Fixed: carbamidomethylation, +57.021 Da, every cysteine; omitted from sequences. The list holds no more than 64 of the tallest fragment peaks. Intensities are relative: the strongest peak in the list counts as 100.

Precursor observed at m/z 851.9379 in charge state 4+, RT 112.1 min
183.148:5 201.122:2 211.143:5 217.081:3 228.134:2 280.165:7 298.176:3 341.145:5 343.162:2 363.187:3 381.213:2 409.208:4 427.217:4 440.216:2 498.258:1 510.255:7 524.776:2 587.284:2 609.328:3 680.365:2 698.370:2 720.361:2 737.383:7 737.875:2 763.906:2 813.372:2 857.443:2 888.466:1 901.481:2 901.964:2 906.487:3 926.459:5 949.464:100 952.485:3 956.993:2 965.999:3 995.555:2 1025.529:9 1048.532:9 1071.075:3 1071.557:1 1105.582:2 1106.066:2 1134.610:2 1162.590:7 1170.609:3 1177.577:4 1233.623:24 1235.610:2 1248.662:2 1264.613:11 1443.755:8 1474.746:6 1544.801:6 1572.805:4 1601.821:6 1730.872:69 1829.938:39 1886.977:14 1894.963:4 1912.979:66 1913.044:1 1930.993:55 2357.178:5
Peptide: SATSELSHIVHAPLTGEVTPLSEVPDQVFSEK (very strong)
Modifications: none; Elemental formula: C150H238N38O52; Precursor mass error: +2.3 ppm; Share of listed intensity explained: 89%; Protein: PTS system glucose-specific EIICBA component (ptsG, Q99X32); Organism: Staphylococcus aureus; Residues the ladder does not order: S1-H8, P13-L14, P20-L21, P25-D26, S30-K32
Assigned peaks:
PL-CO internal	183.148
LS internal	201.122
PL internal	211.143
SE internal	217.081
QV internal	228.134
VTP-H2O internal	280.165
VTP internal	298.176
PDQ internal	341.145
DQV internal	343.162
y3	363.187
EVTP internal	427.217
VPDQ internal	440.216
PLTGE internal	498.258
y4	510.255
y9++	524.776
PDQVF internal	587.284
y5	609.328
y6-NH3	720.361
y6	737.383
y13++	737.875
b15-H2O++	763.906
b8	813.372
b9	926.459
y8	949.464
b19-H2O++	956.993
b19++	965.999
b10	1025.529
y9	1048.532
b21++	1071.075
b22-H2O++	1105.582
b11	1162.590
y10	1177.577
b12	1233.623
y11	1264.613
b14	1443.755
y13	1474.746
b15	1544.801
b16	1601.821
b17	1730.872
b18	1829.938
b19-H2O	1912.979
b19	1930.993
b23	2357.178

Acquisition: The sample was obtained from Staphylococcus aureus. Enzyme used for proteolysis: trypsin. The instrument used was Orbitrap Fusion Lumos.